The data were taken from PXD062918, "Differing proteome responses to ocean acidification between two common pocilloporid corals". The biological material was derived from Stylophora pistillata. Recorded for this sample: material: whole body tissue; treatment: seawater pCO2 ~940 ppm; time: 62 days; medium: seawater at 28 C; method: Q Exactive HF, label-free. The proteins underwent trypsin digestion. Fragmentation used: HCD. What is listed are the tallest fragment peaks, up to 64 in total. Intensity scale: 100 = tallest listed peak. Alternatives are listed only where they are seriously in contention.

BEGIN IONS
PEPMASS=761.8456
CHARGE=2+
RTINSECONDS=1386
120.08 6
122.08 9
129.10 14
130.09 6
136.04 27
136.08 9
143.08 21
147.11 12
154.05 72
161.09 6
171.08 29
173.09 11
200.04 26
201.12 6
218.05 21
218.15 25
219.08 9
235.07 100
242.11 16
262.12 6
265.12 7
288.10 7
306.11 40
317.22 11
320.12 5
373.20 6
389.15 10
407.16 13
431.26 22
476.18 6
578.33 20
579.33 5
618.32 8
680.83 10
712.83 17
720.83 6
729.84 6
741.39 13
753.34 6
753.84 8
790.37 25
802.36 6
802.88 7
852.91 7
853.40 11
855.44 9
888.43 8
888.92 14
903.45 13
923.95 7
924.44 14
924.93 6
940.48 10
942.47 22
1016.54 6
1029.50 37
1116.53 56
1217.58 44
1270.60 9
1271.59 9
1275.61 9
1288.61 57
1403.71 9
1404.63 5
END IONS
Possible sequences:
1. SM(ox)ATSSSNYFNVAK (99%)
Molecular formula: C64H99N17O24S; Theoretical neutral mass: 1521.6770 Da; Precursor mass error: -0.2 ppm; Share of listed intensity explained: 60%; Cleavages seen: 12 of 13; Protein's organism: Stylophora pistillata; Residues the ladder does not order: S1-M2
Explained peaks: 147.11 y1+ +K | 218.15 y2+ +A | 317.22 y3+ +V | 431.26 y4+ +N | 578.33 y5+ +F | 741.39 y6+ +Y | 855.44 y7+ +N | 942.47 y8+ +S | 1029.50 y9+ +S | 1116.53 y10+ +S | 1217.58 y11+ +T | 1288.61 y12+ +A | 235.07 b2+ +SM(ox) | 306.11 b3+ +A | 407.16 b4+ +T | 129.10 y1-H2O+ | 130.09 y1-NH3+ | 201.12 y2-NH3+ | 1270.60 y12-H2O+ | 1271.59 y12-NH3+ | 171.08 b2-CH4SO+ | 242.11 b3-CH4SO+ | 288.10 b3-H2O+ | 389.15 b4-H2O+ | 476.18 b5-H2O+ | 173.09 int AT | 219.08 int M(ox)A | 262.12 int FN | 320.12 int M(ox)AT | 120.08 immonium F | 136.08 immonium Y
Further peaks fit a co-eluting peptide: TSTM(ox)AATAQEGSDLLGDEERGK, 3+, precursor 761.68. Ions: 618.32 y5+ | 790.37 y7+ | 903.45 y8+ | 1016.54 y9+ | 1275.61 y12+